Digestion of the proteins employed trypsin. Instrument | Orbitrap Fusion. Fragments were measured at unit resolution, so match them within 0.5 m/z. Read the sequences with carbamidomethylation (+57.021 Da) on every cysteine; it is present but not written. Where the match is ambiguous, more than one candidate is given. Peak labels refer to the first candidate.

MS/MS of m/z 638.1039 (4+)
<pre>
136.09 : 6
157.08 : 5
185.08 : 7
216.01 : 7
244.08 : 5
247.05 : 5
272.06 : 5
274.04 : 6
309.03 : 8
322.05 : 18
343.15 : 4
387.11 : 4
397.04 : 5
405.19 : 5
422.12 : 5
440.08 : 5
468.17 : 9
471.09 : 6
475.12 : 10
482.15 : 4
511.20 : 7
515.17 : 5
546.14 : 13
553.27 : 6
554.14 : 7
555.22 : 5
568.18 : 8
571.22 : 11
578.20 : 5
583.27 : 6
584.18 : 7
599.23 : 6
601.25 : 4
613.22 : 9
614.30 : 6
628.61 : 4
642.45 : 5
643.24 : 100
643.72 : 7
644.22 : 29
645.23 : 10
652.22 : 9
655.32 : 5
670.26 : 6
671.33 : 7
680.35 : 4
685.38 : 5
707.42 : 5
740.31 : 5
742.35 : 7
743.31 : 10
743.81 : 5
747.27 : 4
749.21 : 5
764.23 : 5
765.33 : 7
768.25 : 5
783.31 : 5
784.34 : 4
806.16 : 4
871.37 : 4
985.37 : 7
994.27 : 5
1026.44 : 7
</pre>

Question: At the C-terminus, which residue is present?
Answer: Arginine [R].

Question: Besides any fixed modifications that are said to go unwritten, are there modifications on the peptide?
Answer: No modifications to list.

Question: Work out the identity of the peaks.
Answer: 475.12 -> y4; 546.14 -> y5 +A; 643.24 -> y6 +P; 322.05 -> y6++; 742.35 -> y7 +V; 871.37 -> y8 +E; 985.37 -> y9 +N; 578.20 -> y11++ +GI; 1026.44 -> y20++; 185.08 -> b2 +LA; 613.22 -> b6; 783.31 -> b8 +AV; 272.06 -> y2-NH3; 765.33 -> b8-H2O

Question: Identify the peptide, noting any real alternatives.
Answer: LAISLDAVPTQLATGINEVPASVNR - confident

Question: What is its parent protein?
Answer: Large ribosomal subunit protein uL10 (rplJ, Q119S8), residues 151 to 175.

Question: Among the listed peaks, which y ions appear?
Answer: y4, y5, y6, y7, y8, y9, y11 and y20.